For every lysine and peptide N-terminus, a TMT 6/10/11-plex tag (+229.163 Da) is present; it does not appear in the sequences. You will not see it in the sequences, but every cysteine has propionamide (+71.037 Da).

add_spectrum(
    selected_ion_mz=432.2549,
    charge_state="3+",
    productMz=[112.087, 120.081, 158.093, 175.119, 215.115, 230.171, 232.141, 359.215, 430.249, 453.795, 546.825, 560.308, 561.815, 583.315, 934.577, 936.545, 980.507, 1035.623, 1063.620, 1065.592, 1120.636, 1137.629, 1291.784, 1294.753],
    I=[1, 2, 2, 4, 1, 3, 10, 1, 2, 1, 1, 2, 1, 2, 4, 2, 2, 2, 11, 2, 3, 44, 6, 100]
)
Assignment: EAFKEGR
Assignment confidence: 99%
Next best: nothing close
Modifications: only the fixed ones | Calculated monoisotopic mass: 1293.7447 Da | Backbone bonds with an ion: 5 of 6 | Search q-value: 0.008 | Protein's organism: Mus musculus
Ion assignments:
1294.753	prec
1063.620	b5
232.141	y2
934.577	b4
175.119	y1
230.171	tag ion
1120.636	b6
430.249	b2
1035.623	a5
936.545	y6
120.081	imm. F
158.093	y1-NH3
359.215	b1
112.087	imm. R-NH3
215.115	y2-NH3

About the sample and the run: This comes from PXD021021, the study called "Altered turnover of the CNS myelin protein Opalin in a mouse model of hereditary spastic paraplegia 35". The sample analysed here came from Mus musculus. Conditions of this sample: material: brain myelin; mixed conditions: wild type and FA2H knockout at 6, 13 and 17 months. Proteins were subjected to digestion with trypsin. Data were collected on LTQ Orbitrap Velos. Note that fragments of known charge are reported as if singly charged.